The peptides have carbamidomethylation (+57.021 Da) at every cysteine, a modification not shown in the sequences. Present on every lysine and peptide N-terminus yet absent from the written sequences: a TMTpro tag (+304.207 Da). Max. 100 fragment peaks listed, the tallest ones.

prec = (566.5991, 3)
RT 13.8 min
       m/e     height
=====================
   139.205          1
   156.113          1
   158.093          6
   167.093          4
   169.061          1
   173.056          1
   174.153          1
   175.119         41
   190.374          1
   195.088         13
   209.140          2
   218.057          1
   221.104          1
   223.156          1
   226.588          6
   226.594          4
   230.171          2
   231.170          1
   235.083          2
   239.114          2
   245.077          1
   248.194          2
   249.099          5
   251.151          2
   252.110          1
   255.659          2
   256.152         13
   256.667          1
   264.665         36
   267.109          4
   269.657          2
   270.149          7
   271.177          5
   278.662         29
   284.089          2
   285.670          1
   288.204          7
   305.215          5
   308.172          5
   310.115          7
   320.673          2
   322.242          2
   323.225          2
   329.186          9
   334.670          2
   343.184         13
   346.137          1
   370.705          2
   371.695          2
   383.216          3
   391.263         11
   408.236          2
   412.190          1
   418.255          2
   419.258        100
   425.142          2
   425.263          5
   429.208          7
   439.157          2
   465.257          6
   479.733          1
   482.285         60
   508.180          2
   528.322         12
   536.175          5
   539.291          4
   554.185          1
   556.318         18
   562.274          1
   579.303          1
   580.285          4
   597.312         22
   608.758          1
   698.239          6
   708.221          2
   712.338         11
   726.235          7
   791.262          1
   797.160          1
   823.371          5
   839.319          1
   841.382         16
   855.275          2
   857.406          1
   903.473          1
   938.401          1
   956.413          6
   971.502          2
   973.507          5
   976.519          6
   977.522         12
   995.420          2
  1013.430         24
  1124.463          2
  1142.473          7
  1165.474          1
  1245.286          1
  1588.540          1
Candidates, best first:
#1 NHEGDEDDGHIR - confident, 99%
PTMs: only the fixed ones
Formula: C62[13C]7H105N21[15N]2O27
Theoretical neutral mass: 1696.7726 Da
Precursor mass error: +1.7 ppm
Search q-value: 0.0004
From protein: E3 ubiquitin-protein ligase CHIP (Stub1, A6HD62)
Protein's organism: Rattus norvegicus
Order not shown by the fragments: none
Explained peaks:
ion	m/z
y1	175.119
y2	288.204
y3	425.263
y4	482.285
y5	597.312
y6	712.338
y7	841.382
y8	956.413
y9	1013.430
y10	1142.473
b1	419.258
b2	556.318
b2^2+	278.662
b3^2+	343.184
b4^2+	371.695
b5	857.406
b5^2+	429.208
b8^2+	608.758
y1-17	158.093
y2-17	271.177
y3-17	408.236
y4-17	465.257
y5-18	579.303
y5-17	580.285
y7-18	823.371
y7-18^2+	412.190
y8-18	938.401
y9-18	995.420
y10-18	1124.463
b2-17	539.291
b2-18^2+	269.657
b2-17^2+	270.149
b3-17^2+	334.670
a1	391.263
a2	528.322
int GH-28	167.093
int GD	173.056
int GH	195.088
int HI-28	223.156
int HE-28	239.114
int DE	245.077
int HE-18	249.099
int HI	251.151
int HE	267.109
int GHI	308.172
int DGH	310.115
int DDGH	425.142
int HEGD	439.157
tag ion	305.215

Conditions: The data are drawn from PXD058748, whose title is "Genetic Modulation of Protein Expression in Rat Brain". Taxon: Rattus norvegicus. Recorded for this sample: material: whole brain. The digesting enzyme was trypsin. Fragment spectra were generated by HCD and measured on Orbitrap Fusion.